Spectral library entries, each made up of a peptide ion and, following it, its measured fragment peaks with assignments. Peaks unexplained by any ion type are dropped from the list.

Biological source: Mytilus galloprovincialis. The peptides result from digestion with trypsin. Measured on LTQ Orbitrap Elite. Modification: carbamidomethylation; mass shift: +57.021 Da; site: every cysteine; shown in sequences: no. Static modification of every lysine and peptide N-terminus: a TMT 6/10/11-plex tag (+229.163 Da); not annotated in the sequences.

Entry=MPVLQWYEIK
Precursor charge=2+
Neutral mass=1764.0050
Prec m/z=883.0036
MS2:
136.075: 69 <imm Y>
159.091: 63 <imm W>
230.168: 999 <intact tag>
310.210: 82 <internal PVL>
333.214: 241 <a1>
361.208: 330 <b1>
376.273: 185 <y1>
438.267: 59 <internal PVLQ>
458.261: 91 <b2>
489.357: 103 <y2>
529.334: 56 <a3>
557.326: 137 <b3>
618.396: 83 <y3>
670.410: 109 <b4>
781.463: 106 <y4>
798.472: 146 <b5>
END
How sure: confident, 99%

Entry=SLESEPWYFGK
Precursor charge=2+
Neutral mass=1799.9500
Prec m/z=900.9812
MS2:
136.076: 42 <imm Y>
159.092: 67 <imm W>
230.170: 999 <intact tag>
289.206: 125 <a1>
317.202: 391 <b1>
376.275: 165 <y1>
402.291: 159 <a2>
430.284: 225 <b2>
433.296: 213 <y2>
447.203: 113 <internal PWY>
531.331: 139 <a3>
559.327: 402 <b3>
580.364: 311 <y3>
618.365: 102 <a4>
646.360: 346 <b4>
743.426: 249 <y4>
747.407: 369 <a5>
757.390: 66 <b5-H2O>
775.401: 519 <b5>
872.450: 159 <b6>
1026.560: 212 <y6>
1030.536: 186 <a7>
1058.528: 61 <b7>
END
How sure: confident, 99%

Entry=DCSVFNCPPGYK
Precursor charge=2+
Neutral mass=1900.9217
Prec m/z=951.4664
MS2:
120.080: 160 <imm F>
133.043: 128 <imm C(cam)>
230.170: 909 <intact tag>
252.134: 73 <internal PPG>
345.197: 358 <b1>
376.275: 392 <y1>
477.232: 236 <a2>
505.226: 338 <b2>
539.339: 154 <y2>
564.264: 516 <a3>
574.249: 63 <b3-H2O>
592.259: 920 <b3>
596.359: 213 <y3>
663.332: 471 <a4>
673.317: 67 <b4-H2O>
691.326: 709 <b4>
693.412: 761 <y4>
790.464: 999 <y5>
810.397: 125 <a5>
838.394: 430 <b5>
1084.471: 399 <a7>
1112.457: 149 <b7>
END
How sure: confident, 99%